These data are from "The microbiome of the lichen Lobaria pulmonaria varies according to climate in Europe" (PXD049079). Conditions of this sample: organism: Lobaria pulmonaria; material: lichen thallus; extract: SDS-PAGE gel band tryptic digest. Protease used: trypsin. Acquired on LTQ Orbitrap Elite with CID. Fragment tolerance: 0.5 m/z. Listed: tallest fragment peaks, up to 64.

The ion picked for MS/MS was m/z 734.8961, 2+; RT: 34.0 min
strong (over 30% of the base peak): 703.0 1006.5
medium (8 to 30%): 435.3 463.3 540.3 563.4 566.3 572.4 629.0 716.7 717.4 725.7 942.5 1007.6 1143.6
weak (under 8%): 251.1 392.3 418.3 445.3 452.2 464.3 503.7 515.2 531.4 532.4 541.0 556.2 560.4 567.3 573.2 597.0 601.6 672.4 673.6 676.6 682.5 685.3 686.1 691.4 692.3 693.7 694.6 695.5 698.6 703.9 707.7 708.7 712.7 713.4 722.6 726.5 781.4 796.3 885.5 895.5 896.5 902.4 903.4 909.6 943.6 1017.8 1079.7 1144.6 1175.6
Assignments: 435.3 (a4 or y4-NH3), 445.3 (b4-H2O), 452.2 (y4), 463.3 (b4), 464.3 (b4 13C), 560.4 (b5), 563.4 (y10-H2O²⁺ or y5-H2O), 572.4 (y10²⁺), 629.0 (y11²⁺), 673.6 (b6), 682.5 (y6), 725.7 (prec-H2O²⁺), 796.3 (y7), 909.6 (y8), 1006.5 (y9), 1007.6 (y9 13C), 1017.8 (b9), 1143.6 (y10), 1144.6 (y10 13C), 1175.6 (b11)
Best hit: VIIHPLNTESAM[Oxidation]K
Confidence: 0.99
PTMs: oxidation on M12; Precursor mass error: +1.4 ppm; Backbone bonds with an ion: 8 of 12; Stretches of unproven order: V1-I2, T8-E9, S10-A11, M12-K13